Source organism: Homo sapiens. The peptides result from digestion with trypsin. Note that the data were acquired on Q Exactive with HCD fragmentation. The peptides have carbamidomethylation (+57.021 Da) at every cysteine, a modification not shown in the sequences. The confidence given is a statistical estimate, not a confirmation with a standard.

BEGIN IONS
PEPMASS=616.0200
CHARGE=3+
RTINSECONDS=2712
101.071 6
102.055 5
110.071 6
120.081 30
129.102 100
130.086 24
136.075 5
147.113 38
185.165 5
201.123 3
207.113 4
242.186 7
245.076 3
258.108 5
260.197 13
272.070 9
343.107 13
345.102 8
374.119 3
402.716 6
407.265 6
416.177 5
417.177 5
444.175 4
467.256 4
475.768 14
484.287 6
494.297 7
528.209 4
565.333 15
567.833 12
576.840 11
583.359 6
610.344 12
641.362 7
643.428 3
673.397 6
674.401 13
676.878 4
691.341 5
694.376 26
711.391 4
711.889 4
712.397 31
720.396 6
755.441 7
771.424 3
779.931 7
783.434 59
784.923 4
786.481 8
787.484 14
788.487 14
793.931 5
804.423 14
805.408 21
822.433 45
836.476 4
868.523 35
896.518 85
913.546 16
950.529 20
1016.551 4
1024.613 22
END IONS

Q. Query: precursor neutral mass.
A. 1845.038 Da; that is (m/z − 1.00728) times 3.

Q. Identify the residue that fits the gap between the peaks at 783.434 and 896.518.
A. Here the gap is 113.084, a match for leucine or isoleucine (L/I) with its residue mass of 113.084.

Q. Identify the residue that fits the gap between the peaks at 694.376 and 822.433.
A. That is a gap of 128.057, so it matches glutamine (Q) (residue mass 128.059).

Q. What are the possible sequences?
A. VLRDVEALKQEASFLK - 99%

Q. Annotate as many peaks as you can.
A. {"129.10": "y1-H2O", "896.52": "b8", "783.43": "b7", "822.43": "y7", "147.11": "y1", "868.52": "a8", "712.40": "b6", "120.08": "immonium F", "694.38": "y6", "130.09": "y1-NH3", "1024.61": "b9", "805.41": "y7-NH3", "950.53": "y8", "565.33": "y5", "475.77": "y8^2+", "804.42": "y7-H2O", "260.20": "y2", "567.83": "y10^2+", "610.34": "precursor-NH3^3+", "576.84": "b10^2+", "755.44": "a7", "641.36": "b11^2+", "242.19": "y2-H2O", "494.30": "y4", "720.40": "b13^2+", "484.29": "b4", "402.72": "y7-H2O^2+", "407.27": "y3", "101.07": "immonium Q", "583.36": "b5", "258.11": "int(QE)", "185.17": "a2", "793.93": "b14^2+", "416.18": "int(QEAS)", "102.06": "immonium E", "784.92": "b14-H2O^2+", "711.89": "b13-NH3^2+", "467.26": "b4-NH3", "711.39": "b13-H2O^2+", "676.88": "b12^2+"}

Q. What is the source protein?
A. Conserved oligomeric Golgi complex subunit 7 (COG7, P83436), residues 69 to 84.